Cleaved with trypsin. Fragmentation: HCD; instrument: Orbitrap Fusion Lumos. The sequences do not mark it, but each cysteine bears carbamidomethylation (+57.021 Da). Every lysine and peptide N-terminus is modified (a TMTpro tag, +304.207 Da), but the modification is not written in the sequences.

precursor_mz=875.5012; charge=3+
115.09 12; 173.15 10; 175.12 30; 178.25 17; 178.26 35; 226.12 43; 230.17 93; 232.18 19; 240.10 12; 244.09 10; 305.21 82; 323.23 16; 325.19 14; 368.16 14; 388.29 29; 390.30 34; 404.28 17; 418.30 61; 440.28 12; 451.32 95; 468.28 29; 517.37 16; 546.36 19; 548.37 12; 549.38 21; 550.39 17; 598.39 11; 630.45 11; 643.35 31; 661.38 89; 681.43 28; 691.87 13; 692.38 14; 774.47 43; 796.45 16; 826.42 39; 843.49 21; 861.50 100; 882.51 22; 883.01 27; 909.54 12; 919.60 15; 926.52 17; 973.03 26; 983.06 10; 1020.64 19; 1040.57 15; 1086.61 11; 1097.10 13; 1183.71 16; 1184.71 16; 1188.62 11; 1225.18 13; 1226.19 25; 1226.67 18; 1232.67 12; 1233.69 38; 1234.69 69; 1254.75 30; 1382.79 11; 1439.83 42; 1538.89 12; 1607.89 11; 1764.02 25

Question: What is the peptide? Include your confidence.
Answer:
- IQDLSPQVGQAYTGAALRK (90%)

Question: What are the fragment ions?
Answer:
  451.32 y1
  919.60 y6
  1020.64 y7
  1183.71 y8
  1254.75 y9
  1439.83 y11
  1538.89 y12
  1764.02 y14
  882.51 y14^2+
  418.30 b1
  546.36 b2
  661.38 b3
  774.47 b4
  861.50 b5
  1086.61 b7
  843.49 b5-18
  390.30 a1
  325.19 internal PQV
  305.21 intact tag
  883.01 y14^2+ isotope
  1184.71 y8 isotope

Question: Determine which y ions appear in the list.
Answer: y1, y6, y7, y8, y9, y11, y12 and y14.

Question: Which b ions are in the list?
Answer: b1, b2, b3, b4, b5 and b7.

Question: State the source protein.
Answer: Collagen alpha-6(VI) chain (Col6a6, Q8C6K9), residues 295 to 313.